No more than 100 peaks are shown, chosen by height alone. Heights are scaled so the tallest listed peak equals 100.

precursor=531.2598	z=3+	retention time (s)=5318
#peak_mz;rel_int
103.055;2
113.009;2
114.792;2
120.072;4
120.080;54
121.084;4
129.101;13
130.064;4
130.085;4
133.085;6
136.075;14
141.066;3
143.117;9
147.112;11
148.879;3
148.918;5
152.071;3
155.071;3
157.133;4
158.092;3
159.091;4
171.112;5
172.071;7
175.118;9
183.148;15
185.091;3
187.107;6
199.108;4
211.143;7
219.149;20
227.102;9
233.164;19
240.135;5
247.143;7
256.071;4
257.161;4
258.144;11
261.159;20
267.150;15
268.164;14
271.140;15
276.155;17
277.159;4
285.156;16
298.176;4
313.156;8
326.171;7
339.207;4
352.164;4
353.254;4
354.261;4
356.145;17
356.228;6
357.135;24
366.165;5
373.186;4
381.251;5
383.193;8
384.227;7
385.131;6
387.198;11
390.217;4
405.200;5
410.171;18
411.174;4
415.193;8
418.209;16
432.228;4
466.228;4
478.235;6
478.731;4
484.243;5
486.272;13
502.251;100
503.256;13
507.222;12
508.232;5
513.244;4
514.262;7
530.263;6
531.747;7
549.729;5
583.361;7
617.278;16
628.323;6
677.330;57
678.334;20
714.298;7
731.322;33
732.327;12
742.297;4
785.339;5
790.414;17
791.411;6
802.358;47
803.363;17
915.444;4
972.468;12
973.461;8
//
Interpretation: FFDPLGLANDPEEK
Confidence in the match: very strong
Runners-up: none
Monoisotopic mass: 1590.7566 Da
Precursor error: +0.6 ppm
Intensity explained: 62%
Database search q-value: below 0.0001
From protein: Chlorophyll a-b binding protein, chloroplastic (KIW84_053733, A0A9D5AGK9)
Protein positions: 223-236
Residues whose order the peaks leave open: F1-D3
Peak identities: 120.080 -> F immonium; 121.084 -> F immonium 13C; 129.101 -> y1-18; 130.085 -> y1-17; 143.117 -> internal LG-28; 147.112 -> y1; 171.112 -> internal LG; 183.148 -> internal PL-28; 199.108 -> internal PE-28; 211.143 -> internal PL; 227.102 -> internal PE; 258.144 -> y2-18; 267.150 -> a2; 268.164 -> internal PLG; 276.155 -> y2; 277.159 -> y2 13C; 326.171 -> internal DPL; 356.145 -> internal PEE; 366.165 -> y6(2+); 381.251 -> internal PLGL; 383.193 -> internal DPLG; 405.200 -> y3; 410.171 -> b3; 411.174 -> b3 13C; 484.243 -> y4-18; 502.251 -> y4; 503.256 -> y4 13C; 507.222 -> b4; 617.278 -> y5; 677.330 -> b6; 678.334 -> b6 13C; 714.298 -> y6-17; 731.322 -> y6; 732.327 -> y6 13C; 785.339 -> y7-17; 790.414 -> b7; 791.411 -> b7 13C; 802.358 -> y7; 803.363 -> y7 13C; 915.444 -> y8; 972.468 -> y9

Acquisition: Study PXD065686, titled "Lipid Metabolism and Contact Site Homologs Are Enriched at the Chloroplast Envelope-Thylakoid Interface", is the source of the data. The biological source of the sample is Lathyrus oleraceus. Experimental condition: material: chloroplast membrane fraction; extract: sucrose gradient membrane fraction, in-gel tryptic digest. Proteolysis: trypsin. The mass spectrometer used for acquisition was Orbitrap Eclipse.